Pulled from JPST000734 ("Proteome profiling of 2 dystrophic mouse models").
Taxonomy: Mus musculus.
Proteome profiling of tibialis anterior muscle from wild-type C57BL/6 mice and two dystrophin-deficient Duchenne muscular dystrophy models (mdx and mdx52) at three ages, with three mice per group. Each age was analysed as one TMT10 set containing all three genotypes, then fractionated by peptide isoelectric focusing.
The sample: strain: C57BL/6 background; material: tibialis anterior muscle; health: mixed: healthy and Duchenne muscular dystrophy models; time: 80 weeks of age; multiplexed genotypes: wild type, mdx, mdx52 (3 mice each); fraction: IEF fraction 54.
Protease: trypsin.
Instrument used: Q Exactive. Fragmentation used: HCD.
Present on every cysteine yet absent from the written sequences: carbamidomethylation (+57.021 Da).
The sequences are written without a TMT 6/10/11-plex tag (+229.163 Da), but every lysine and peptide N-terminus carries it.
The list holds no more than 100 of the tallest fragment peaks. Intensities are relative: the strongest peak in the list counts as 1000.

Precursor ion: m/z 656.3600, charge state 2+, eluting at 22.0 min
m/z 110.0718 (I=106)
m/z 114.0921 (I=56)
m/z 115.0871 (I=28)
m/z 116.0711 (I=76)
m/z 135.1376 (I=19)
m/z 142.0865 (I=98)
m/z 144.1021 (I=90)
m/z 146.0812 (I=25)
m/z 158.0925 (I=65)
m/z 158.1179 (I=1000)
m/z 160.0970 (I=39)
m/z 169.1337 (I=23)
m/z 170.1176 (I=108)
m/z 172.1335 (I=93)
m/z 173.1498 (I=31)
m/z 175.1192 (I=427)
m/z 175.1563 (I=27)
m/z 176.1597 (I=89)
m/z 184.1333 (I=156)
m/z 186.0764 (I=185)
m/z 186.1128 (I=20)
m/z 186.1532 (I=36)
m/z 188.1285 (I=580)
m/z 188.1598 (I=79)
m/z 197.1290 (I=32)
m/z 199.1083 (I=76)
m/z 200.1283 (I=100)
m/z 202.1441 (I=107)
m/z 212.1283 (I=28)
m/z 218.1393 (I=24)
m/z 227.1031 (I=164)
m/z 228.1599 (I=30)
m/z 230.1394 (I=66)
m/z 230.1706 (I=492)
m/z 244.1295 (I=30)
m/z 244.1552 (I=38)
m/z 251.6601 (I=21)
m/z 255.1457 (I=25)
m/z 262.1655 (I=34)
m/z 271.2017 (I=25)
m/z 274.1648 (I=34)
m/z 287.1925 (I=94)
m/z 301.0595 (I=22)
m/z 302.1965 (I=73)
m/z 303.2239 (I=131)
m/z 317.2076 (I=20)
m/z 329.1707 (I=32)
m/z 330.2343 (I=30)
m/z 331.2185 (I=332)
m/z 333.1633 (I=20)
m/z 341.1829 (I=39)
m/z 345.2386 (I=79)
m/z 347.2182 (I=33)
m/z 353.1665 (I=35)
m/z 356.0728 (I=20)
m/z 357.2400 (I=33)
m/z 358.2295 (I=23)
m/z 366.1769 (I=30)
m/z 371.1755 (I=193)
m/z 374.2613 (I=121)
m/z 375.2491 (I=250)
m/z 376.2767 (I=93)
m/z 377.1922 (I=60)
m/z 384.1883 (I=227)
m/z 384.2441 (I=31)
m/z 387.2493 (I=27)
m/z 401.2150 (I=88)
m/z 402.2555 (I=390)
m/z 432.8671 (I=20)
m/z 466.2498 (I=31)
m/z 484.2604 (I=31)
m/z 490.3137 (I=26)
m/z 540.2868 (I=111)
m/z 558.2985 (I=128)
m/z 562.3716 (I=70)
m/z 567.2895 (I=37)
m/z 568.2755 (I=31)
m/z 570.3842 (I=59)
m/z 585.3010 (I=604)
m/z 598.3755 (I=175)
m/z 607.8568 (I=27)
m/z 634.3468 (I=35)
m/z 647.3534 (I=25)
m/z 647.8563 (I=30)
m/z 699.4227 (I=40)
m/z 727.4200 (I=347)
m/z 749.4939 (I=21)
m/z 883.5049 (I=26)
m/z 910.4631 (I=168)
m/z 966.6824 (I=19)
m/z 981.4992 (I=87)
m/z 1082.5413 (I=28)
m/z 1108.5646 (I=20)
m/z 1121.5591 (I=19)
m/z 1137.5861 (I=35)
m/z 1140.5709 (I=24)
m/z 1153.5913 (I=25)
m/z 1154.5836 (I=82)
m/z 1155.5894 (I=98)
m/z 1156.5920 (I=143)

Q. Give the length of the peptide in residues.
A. A total of 10 residues.

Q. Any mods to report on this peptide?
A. The answer is no.

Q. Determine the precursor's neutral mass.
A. 1310.705 Da, found by subtracting 1.00728 from the m/z and multiplying the difference by 2.

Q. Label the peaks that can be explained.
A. 158.0925 = y_1-NH3, 175.1192 = y_1, 230.1706 = intact tag, 303.2239 = a_1, 331.2185 = b_1, 374.2613 = a_2, 384.1883 = y_3-NH3, 384.2441 = b_2-H2O, 401.2150 = y_3, 402.2555 = b_2, 567.2895 = y_5-H2O, 568.2755 = y_5-NH3, 570.3842 = a_4, 585.3010 = y_5, 598.3755 = b_4, 647.3534 = precursor-H2O^2, 647.8563 = precursor-H2O^2 iso1, 699.4227 = a_5, 727.4200 = b_5, 910.4631 = y_8, 981.4992 = y_9

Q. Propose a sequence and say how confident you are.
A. TAPVEPSPER - confident